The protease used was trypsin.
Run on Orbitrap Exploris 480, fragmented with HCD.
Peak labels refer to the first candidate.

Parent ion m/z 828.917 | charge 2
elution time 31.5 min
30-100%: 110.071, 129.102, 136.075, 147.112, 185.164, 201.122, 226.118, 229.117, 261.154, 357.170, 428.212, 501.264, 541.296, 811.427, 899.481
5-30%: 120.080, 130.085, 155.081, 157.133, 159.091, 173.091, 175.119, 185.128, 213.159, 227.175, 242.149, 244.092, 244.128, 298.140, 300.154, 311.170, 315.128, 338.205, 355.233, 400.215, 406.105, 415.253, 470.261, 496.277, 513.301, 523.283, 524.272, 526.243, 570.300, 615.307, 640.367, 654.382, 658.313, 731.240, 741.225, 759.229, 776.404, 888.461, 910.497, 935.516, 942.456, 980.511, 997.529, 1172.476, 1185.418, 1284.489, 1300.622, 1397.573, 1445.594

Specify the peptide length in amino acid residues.
17 residues.

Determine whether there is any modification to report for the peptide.
No, there is none to report.

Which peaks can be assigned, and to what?
y1-H2O = 129.102; y1-NH3 = 130.085; y1 = 147.112; b2-H2O = 155.081; b2 = 173.091; b3-H2O = 226.118; b3 = 244.128; internal ALD = 300.154; internal PVN = 311.170; y5 = 501.264; y6 = 615.307; y8 = 811.427; y9 = 910.497; y10-NH3 = 980.511; y10 = 997.529; y13 = 1300.622

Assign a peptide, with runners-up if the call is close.
ATALDGMSVPVNPGAEK
ID confidence: 0.99

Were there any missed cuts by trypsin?
No, none.